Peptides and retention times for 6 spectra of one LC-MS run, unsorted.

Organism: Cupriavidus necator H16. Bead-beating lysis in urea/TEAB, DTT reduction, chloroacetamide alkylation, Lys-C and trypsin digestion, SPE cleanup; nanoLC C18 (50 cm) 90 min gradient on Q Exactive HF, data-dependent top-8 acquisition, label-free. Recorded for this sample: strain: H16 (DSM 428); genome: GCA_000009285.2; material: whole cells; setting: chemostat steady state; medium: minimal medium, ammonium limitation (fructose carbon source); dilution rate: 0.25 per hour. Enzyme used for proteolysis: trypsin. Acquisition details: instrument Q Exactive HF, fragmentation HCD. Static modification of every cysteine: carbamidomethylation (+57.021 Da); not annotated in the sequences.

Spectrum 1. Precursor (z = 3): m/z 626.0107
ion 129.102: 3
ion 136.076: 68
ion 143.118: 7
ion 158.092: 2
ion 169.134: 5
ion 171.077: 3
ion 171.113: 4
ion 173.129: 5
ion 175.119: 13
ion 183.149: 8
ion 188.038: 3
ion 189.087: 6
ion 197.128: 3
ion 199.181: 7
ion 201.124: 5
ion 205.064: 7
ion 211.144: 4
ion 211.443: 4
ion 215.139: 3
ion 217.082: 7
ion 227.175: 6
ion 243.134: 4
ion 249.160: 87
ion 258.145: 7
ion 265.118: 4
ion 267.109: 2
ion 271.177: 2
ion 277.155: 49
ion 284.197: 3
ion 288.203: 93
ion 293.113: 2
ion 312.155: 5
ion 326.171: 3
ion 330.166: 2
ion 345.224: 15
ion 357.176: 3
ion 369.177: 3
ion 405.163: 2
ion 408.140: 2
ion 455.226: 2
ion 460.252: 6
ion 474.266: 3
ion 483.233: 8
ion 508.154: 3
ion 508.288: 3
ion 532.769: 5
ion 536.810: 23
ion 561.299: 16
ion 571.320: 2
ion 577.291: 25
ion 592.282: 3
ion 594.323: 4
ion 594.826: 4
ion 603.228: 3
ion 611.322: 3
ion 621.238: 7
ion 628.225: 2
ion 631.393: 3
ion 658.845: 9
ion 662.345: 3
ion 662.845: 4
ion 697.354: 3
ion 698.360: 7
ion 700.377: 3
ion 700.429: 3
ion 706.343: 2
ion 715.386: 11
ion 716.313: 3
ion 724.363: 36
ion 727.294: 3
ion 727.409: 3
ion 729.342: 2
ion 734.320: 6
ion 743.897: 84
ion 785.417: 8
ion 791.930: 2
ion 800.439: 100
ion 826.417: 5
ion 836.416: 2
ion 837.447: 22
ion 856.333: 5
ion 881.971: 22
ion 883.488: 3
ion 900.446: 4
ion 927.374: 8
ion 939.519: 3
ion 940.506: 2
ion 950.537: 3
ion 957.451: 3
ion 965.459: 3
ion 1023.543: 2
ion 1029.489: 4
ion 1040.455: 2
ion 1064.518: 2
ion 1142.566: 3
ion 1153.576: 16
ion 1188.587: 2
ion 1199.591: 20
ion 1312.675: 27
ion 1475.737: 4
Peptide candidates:
1) LYIGLEDTRDLIADLR (almost certain)
What each peak is: 175.119 = y1; 288.203 = y2; 474.266 = y4; 700.429 = y6; 536.810 = y9++; 594.323 = y10++; 658.845 = y11++; 715.386 = y12++; 743.897 = y13++; 800.439 = y14++; 881.971 = y15++; 277.155 = b2; 158.092 = y1-NH3; 271.177 = y2-NH3; 791.930 = y14-NH3++; 249.160 = a2; 143.118 = internal-IG-CO; 171.113 = internal-IG; 189.087 = internal-DT-CO; 199.181 = internal-LI-CO; 215.139 = internal-LE-CO; 217.082 = internal-DT; 227.175 = internal-LI; 243.134 = internal-LE; 284.197 = internal-IGL; 136.076 = immonium Y; 594.826 = y10++ isotope
Likely also present: YEDYGVEAIIYTDIGR/3 at m/z 626.30, with 293.113 = b2; 345.224 = y3; 408.140 = b3; 460.252 = y4; 561.299 = y5; 628.225 = b5; 724.363 = y6; 727.294 = b6; 837.447 = y7; 856.333 = b7; 927.374 = b8; 950.537 = y8; 1040.455 = b9
Retention time: 58.7 min

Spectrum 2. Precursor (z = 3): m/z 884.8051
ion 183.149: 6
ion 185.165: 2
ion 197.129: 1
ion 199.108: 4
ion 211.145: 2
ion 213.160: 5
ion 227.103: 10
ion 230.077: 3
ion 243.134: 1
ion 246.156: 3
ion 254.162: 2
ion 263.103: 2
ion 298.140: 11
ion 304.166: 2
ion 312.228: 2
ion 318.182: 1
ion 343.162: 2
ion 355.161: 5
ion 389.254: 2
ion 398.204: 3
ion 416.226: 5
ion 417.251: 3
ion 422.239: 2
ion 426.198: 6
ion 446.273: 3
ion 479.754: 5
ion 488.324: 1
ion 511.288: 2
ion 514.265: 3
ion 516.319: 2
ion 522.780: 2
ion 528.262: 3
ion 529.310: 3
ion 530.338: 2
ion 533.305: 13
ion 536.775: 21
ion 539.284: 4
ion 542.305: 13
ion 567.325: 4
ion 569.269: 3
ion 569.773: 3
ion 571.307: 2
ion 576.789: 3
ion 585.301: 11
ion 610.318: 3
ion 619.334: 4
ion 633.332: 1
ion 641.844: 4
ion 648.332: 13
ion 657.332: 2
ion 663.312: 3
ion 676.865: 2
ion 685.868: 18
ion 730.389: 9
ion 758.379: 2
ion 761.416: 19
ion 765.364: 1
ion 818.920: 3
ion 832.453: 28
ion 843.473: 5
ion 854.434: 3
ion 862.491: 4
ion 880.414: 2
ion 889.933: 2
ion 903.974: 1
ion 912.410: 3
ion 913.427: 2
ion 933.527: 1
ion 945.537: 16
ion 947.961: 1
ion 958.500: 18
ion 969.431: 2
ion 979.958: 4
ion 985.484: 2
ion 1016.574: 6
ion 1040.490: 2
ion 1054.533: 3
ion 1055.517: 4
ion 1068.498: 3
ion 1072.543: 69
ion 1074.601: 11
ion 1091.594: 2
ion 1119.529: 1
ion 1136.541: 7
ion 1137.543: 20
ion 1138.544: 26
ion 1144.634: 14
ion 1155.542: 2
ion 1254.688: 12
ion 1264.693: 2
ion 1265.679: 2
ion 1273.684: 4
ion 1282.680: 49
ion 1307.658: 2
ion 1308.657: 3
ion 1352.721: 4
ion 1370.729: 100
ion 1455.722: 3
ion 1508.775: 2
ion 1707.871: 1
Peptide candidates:
1) RPALEYLDNPLPEAGALALDSSLAR (almost certain)
What each peak is: 246.156 = y2; 446.273 = y4; 533.305 = y5; 648.332 = y6; 761.416 = y7; 832.453 = y8; 945.537 = y9; 1016.574 = y10; 1144.634 = y12; 1273.684 = y13; 1370.729 = y14; 685.868 = y14++; 254.162 = b2; 567.325 = b5; 730.389 = b6; 843.473 = b7; 422.239 = b7++; 958.500 = b8; 479.754 = b8++; 1072.543 = b9; 536.775 = b9++; 585.301 = b10++; 1282.680 = b11; 641.844 = b11++; 1508.775 = b13; 818.920 = b15++; 1707.871 = b16; 854.434 = b16++; 1352.721 = y14-H2O; 676.865 = y14-H2O++; 1054.533 = b9-H2O; 1055.517 = b9-NH3; 528.262 = b9-NH3++; 576.789 = b10-NH3++; 633.332 = b11-NH3++; 1254.688 = a11; 183.149 = internal-PL-CO; 199.108 = internal-PE-CO; 211.145 = internal-PL; 227.103 = internal-PE; 230.077 = internal-DN; 243.134 = internal-LE; 298.140 = internal-PEA; 343.162 = internal-LDN; 355.161 = internal-PEAG; 426.198 = internal-PEAGA; 539.284 = internal-PEAGAL
Retention time: 58.2 min

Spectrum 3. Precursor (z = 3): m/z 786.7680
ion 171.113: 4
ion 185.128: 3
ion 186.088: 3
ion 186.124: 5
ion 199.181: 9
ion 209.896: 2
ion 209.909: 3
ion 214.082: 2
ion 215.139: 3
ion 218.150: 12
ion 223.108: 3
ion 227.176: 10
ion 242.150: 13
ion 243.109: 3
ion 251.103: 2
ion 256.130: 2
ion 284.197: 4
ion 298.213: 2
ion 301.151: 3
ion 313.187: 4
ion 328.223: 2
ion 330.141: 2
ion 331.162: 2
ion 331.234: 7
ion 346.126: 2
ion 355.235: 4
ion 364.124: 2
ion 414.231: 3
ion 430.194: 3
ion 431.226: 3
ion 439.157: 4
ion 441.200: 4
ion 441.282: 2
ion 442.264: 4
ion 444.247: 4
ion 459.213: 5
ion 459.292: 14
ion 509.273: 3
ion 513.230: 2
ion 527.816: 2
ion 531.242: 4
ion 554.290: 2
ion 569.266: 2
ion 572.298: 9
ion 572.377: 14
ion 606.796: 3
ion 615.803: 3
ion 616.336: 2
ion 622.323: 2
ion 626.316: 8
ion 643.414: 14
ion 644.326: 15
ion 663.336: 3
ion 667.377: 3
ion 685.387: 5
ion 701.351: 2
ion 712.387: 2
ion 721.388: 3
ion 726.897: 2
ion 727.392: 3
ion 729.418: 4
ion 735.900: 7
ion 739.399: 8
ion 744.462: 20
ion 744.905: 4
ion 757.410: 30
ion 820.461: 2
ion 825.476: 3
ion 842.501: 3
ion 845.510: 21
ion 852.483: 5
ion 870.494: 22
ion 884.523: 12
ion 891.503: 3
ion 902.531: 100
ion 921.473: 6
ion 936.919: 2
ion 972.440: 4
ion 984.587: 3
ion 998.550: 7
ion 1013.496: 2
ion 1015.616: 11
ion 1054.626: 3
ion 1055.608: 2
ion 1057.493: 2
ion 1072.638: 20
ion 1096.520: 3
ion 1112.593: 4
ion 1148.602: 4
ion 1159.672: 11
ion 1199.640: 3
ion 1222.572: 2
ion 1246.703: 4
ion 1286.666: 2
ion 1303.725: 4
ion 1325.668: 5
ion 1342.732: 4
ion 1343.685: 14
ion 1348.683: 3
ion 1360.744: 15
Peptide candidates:
1) GKDETLLIQGGSSGIGTTAIQIAK (almost certain)
What each peak is: 218.150 = y2; 331.234 = y3; 459.292 = y4; 572.377 = y5; 643.414 = y6; 744.462 = y7; 845.510 = y8; 902.531 = y9; 1015.616 = y10; 1072.638 = y11; 1159.672 = y12; 1246.703 = y13; 1303.725 = y14; 1360.744 = y15; 744.905 = y16++; 186.124 = b2; 301.151 = b3; 430.194 = b4; 531.242 = b5; 644.326 = b6; 757.410 = b7; 870.494 = b8; 998.550 = b9; 1112.593 = b11; 1286.666 = b13; 1343.685 = b14; 441.282 = y4-H2O; 442.264 = y4-NH3; 884.523 = y9-H2O; 1054.626 = y11-H2O; 1055.608 = y11-NH3; 527.816 = y11-H2O++; 1342.732 = y15-H2O; 735.900 = y16-H2O++; 513.230 = b5-H2O; 626.316 = b6-H2O; 739.399 = b7-H2O; 852.483 = b8-H2O; 1325.668 = b14-H2O; 663.336 = b14-H2O++; 729.418 = a7; 842.501 = a8; 171.113 = internal-GI; 185.128 = internal-AI; 186.088 = internal-QG; 199.181 = internal-LL-CO; 215.139 = internal-TL; 227.176 = internal-LL; 242.150 = internal-IQ; 243.109 = internal-QGG; 313.187 = internal-AIQ; 328.223 = internal-TLL; 330.141 = internal-QGGS; 331.162 = internal-GTTA; 346.126 = internal-DET; 355.235 = internal-LIQ; 459.213 = internal-DETL
Retention time: 44.9 min

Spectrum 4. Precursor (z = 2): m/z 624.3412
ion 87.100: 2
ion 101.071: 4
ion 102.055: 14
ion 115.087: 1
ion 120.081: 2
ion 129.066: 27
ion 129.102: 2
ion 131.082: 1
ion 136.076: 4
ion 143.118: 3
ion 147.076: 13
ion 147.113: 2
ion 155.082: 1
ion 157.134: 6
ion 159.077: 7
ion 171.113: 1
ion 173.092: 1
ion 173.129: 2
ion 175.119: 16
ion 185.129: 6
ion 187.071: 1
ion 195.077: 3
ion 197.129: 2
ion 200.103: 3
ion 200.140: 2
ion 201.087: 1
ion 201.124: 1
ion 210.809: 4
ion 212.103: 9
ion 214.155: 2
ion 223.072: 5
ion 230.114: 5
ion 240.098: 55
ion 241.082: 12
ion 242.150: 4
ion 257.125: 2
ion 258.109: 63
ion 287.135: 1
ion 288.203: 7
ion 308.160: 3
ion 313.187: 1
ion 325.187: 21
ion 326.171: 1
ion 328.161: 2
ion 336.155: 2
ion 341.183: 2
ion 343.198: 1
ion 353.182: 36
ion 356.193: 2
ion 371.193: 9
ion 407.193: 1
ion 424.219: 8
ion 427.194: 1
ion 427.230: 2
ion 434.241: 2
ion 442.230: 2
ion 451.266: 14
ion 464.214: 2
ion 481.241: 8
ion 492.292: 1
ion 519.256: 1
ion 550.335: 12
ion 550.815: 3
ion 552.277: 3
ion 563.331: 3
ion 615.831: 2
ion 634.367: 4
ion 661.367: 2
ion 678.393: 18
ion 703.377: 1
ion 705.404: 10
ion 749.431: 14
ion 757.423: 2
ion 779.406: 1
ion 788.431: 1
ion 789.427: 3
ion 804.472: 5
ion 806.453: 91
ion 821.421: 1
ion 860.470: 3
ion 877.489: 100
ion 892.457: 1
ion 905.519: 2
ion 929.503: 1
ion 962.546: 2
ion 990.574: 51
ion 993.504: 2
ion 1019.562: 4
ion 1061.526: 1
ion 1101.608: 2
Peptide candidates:
1) EQIAGAQVYLR (almost certain)
What each peak is: 175.119 = y1; 288.203 = y2; 451.266 = y3; 550.335 = y4; 678.393 = y5; 749.431 = y6; 806.453 = y7; 877.489 = y8; 990.574 = y9; 258.109 = b2; 371.193 = b3; 442.230 = b4; 434.241 = y3-NH3; 661.367 = y5-NH3; 789.427 = y7-NH3; 860.470 = y8-NH3; 1101.608 = y10-NH3; 240.098 = b2-H2O; 241.082 = b2-NH3; 353.182 = b3-H2O; 424.219 = b4-H2O; 481.241 = b5-H2O; 552.277 = b6-H2O; 779.406 = b8-H2O; 102.055 = a1; 230.114 = a2; 343.198 = a3; 615.831 = precursor-NH3++; 129.066 = internal-AG; 157.134 = internal-IA-CO; 185.129 = internal-IA; 200.103 = internal-AQ; 214.155 = internal-QI-CO; 242.150 = internal-QI; 257.125 = internal-GAQ; 313.187 = internal-QIA; 328.161 = internal-AGAQ; 356.193 = internal-GAQV; 101.071 = immonium Q; 136.076 = immonium Y
Retention time: 36.4 min

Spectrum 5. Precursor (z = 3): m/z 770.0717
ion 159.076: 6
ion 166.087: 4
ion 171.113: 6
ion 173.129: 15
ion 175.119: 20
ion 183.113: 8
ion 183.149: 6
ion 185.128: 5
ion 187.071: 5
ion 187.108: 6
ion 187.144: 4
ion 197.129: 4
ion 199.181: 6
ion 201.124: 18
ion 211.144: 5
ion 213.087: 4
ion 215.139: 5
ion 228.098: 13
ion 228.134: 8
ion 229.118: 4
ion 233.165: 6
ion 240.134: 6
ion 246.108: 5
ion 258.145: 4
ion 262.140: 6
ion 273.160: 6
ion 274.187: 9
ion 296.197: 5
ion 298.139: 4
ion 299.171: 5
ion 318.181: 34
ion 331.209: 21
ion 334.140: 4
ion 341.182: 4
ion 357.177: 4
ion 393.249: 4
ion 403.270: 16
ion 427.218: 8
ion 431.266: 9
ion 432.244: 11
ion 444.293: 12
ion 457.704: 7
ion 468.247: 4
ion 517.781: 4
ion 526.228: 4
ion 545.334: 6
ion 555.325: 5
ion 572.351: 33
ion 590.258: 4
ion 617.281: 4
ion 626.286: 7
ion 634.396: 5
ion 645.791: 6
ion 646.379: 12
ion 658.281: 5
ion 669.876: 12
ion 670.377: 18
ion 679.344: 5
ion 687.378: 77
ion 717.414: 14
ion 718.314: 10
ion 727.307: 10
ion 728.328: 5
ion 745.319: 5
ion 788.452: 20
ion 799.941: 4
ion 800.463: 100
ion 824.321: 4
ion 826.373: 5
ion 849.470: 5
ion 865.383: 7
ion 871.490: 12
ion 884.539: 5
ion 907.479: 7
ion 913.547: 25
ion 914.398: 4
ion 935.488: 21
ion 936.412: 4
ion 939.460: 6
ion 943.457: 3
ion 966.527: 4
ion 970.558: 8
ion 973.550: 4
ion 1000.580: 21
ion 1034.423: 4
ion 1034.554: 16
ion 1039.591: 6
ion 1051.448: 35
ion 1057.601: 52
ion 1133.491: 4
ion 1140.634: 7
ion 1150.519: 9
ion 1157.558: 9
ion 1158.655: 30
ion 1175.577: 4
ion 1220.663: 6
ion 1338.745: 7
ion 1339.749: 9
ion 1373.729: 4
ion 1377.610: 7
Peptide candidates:
1) IGFIPLTDCASVVM[Oxidation]AATLGLDK (almost certain)
What each peak is: 262.140 = y2; 432.244 = y4; 545.334 = y5; 646.379 = y6; 717.414 = y7; 788.452 = y8; 935.488 = y9; 468.247 = y9++; 1034.554 = y10; 517.781 = y10++; 1220.663 = y12; 171.113 = b2; 318.181 = b3; 431.266 = b4; 1175.577 = b11; 871.490 = y9-CH4SO; 970.558 = y10-CH4SO; 1157.558 = b11-H2O; 403.270 = a4
Retention time: 67.6 min

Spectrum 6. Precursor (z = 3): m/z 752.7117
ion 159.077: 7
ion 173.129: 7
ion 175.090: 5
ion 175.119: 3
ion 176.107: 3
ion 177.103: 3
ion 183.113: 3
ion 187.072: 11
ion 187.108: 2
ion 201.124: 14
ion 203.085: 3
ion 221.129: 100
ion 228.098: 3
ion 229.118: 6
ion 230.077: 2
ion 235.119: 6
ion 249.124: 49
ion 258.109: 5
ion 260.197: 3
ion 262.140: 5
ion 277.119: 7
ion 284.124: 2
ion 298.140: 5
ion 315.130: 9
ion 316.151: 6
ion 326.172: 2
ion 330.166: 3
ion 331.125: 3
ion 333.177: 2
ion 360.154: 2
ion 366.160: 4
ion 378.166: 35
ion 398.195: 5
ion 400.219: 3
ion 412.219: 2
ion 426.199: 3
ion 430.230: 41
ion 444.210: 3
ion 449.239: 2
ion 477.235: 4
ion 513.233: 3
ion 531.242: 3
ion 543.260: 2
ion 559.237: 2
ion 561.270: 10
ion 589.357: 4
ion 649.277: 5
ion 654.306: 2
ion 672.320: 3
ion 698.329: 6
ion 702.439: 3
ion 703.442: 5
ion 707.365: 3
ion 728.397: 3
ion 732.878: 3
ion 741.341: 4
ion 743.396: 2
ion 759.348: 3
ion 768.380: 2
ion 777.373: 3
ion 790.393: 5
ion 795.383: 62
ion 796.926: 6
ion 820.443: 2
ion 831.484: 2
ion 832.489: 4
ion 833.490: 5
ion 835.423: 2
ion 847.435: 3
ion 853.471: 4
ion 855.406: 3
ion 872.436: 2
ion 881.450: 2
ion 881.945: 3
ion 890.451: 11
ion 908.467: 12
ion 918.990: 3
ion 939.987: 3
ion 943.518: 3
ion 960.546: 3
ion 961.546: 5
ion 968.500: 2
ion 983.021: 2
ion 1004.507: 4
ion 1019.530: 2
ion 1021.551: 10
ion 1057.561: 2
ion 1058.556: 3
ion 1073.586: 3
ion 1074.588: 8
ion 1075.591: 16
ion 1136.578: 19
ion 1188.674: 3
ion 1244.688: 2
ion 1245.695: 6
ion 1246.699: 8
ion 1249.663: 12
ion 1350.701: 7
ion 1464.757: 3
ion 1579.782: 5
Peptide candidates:
1) TFEVSLDNTLDLLPHMPADK (almost certain)
What each peak is: 262.140 = y2; 333.177 = y3; 430.230 = y4; 561.270 = y5; 698.329 = y6; 795.383 = y7; 398.195 = y7++; 908.467 = y8; 1021.551 = y9; 1136.578 = y10; 1249.663 = y11; 1350.701 = y12; 1464.757 = y13; 732.878 = y13++; 1579.782 = y14; 790.393 = y14++; 890.451 = y16++; 939.987 = y17++; 1004.507 = y18++; 249.124 = b2; 378.166 = b3; 477.235 = b4; 316.151 = y3-NH3; 412.219 = y4-H2O; 543.260 = y5-H2O; 777.373 = y7-H2O; 881.450 = y16-H2O++; 881.945 = y16-NH3++; 360.154 = b3-H2O; 221.129 = a2; 449.239 = a4; 159.077 = internal-AD-CO; 173.129 = internal-SL-CO; 183.113 = internal-SL-H2O; 187.072 = internal-AD; 187.108 = internal-VS; 201.124 = internal-SL; 229.118 = internal-EV; 230.077 = internal-DN; 235.119 = internal-PH; 277.119 = internal-FE; 284.124 = internal-PAD; 330.166 = internal-TLD; 331.125 = internal-DNT; 366.160 = internal-PHM; 444.210 = internal-LDNT; 649.277 = internal-PHMPAD
Retention time: 61.0 min